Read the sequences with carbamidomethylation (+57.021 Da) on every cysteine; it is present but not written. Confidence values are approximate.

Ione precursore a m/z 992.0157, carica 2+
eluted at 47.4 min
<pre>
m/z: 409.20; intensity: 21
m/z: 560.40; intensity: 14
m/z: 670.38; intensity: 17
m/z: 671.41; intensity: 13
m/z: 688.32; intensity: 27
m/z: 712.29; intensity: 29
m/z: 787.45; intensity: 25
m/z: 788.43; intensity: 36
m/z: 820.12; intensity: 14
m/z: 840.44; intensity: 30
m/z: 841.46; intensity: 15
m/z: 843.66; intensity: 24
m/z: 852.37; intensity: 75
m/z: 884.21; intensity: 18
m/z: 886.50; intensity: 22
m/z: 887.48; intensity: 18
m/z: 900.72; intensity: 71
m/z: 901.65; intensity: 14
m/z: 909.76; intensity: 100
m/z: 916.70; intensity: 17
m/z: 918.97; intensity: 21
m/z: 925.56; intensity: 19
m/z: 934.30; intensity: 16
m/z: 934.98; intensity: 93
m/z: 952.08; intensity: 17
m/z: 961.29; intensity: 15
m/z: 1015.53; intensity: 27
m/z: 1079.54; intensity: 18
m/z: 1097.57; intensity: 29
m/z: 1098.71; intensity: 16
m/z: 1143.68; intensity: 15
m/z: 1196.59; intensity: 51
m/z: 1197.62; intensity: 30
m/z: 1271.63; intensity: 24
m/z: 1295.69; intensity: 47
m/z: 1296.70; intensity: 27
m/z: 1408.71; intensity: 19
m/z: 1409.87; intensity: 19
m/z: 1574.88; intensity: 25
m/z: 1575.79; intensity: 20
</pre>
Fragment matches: y3 = 409.20, y6 = 712.29, y7 = 840.44, y9 = 1097.57, y10 = 1196.59, y11 = 1295.69, y12 = 1408.71, y14 2+ = 820.12, y15 2+ = 884.21, y16 2+ = 934.98, b6 = 688.32, b7 = 787.45, b8 = 886.50, b9 = 1015.53, b10 = 1143.68, b11 = 1271.63, b14 = 1574.88, b15 2+ = 852.37, b16 2+ = 909.76, y9-H2O = 1079.54, y16-H2O 2+ = 925.56, b6-H2O = 670.38, y7 isotope = 841.46, y9 isotope = 1098.71, y10 isotope = 1197.62, y11 isotope = 1296.70, y12 isotope = 1409.87, b14 isotope = 1575.79
Suggested sequence: DTKTEIVVEKKSTDKDF
P(correct): 99%
Modified residues: none
Precursor mass error: -2.0 ppm
Matched intensity: 76%
Species: Schizosaccharomyces pombe
Precursor neutral mass: 1982.017 Da
Order not shown by the fragments: T4-E5, S12-D14

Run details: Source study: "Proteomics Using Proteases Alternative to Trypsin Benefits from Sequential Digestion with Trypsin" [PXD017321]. The sample under study is from Schizosaccharomyces pombe OY26. Sample details: strain: oy26; material: whole cell lysate; extract: in-gel digest with AspN. Peptides were generated by digestion with Asp-N. The instrument in this experiment was LTQ Orbitrap Elite; ions were fragmented by CID. Fragment m/z values are accurate only to about 0.5.